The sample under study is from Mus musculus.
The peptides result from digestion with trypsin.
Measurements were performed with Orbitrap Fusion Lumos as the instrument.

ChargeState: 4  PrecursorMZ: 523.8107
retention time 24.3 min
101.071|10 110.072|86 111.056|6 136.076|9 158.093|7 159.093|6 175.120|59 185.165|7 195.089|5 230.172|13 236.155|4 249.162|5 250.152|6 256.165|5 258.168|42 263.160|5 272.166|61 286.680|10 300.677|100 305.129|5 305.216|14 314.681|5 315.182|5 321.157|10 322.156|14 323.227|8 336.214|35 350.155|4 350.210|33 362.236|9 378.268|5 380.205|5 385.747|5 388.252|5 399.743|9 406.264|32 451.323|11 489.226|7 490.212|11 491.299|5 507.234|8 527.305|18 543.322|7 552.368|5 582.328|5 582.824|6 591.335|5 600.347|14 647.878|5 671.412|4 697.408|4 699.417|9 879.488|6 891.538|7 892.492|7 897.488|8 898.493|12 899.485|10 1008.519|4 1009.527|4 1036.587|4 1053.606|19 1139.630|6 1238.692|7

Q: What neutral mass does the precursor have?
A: 2091.214 Da = 4 × (m/z − 1.00728).

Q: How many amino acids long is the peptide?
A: Residue count: 13.

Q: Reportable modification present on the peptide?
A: Yes; a TMTpro tag on the N-terminus and a TMTpro tag on K11.

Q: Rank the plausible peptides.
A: [TMTpro]-THGVVIQPAYK[TMTpro]DR
P(correct): 0.99
Alternative assignments: -

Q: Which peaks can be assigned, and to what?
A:
175.12 y1
1053.61 y6
527.31 y6++
591.34 y7++
647.88 y8++
697.41 y9++
406.26 b1
543.32 b2
272.17 b2++
600.35 b3
300.68 b3++
699.42 b4
350.21 b4++
399.74 b5++
158.09 y1-NH3
1036.59 y6-NH3
582.82 y7-NH3++
263.16 b2-H2O++
582.33 b3-H2O
378.27 a1
195.09 int(HG)
256.17 int(GVV)
879.49 int(PAYK[TMTpro]D)
101.07 immonium Q
110.07 immonium H
136.08 immonium Y
305.22 whole tag

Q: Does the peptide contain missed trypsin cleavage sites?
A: 1 missed, following K11.

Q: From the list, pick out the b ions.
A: b1, b2, b3, b4 and b5.

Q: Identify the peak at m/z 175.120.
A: m/z: 175.120 | Ion: y1 | Description: the last residue (R), charge 1+